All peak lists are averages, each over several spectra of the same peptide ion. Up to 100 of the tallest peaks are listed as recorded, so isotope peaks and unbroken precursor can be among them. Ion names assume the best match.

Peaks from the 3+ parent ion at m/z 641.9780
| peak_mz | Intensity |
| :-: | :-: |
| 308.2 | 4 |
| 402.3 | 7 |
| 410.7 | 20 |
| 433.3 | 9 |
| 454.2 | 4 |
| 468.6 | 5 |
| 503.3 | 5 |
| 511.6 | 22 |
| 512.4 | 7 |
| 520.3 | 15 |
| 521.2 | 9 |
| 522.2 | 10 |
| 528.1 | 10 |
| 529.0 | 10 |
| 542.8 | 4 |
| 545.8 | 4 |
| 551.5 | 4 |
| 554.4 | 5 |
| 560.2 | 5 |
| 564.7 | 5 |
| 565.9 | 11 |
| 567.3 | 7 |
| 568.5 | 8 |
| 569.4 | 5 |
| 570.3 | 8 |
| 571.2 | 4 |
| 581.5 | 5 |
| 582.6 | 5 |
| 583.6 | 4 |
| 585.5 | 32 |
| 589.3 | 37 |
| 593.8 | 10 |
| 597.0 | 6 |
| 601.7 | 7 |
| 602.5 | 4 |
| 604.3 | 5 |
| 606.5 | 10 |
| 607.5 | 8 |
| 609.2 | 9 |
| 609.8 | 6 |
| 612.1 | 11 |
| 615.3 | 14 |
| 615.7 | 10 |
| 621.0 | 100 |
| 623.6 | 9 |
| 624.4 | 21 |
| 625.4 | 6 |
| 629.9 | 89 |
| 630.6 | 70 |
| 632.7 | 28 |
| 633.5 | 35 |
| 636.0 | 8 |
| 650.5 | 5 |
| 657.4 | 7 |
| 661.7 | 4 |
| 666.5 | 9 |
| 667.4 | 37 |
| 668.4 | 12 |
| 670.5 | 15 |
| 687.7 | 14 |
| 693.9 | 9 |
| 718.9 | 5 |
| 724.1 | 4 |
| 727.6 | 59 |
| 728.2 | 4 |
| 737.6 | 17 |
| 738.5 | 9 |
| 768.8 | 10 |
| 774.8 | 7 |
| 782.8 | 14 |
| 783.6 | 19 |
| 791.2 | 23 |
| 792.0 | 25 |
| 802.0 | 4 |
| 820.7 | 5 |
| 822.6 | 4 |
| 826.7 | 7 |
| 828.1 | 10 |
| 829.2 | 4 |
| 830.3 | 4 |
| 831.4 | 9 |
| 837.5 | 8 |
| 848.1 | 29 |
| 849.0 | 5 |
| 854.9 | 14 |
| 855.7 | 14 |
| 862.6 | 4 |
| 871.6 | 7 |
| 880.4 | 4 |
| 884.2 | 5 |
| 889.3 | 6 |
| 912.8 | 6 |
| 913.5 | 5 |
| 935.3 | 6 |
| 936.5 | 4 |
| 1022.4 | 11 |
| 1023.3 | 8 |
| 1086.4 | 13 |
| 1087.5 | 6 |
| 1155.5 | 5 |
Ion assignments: y7^2 410.7, y4 433.3, y9^2 511.6, y5 520.3, y14^3 528.1, y15^3 565.9, b5-18 567.3, y10^2 585.5, y11^2 621.0, y6 657.4, b6-17 667.4, b6-17 isotope 668.4, y12^2 670.5, b12-18^2 693.9, y13^2 727.6, y15^2 848.1, y8 935.3, y9 1022.4, y9 isotope 1023.3
Likeliest peptide: QTIQNVAFSDYHSQASK
Estimated confidence: 99%
Close rivals: none close
Mods: none; Molecular formula: C83H126N24O29; Monoisotopic mass: 1922.9123 Da; Intensity explained: 33%

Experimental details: Sample origin: Schizosaccharomyces pombe. Fragmentation used: CID. Fragment masses are of low resolution, good to about 0.5 m/z.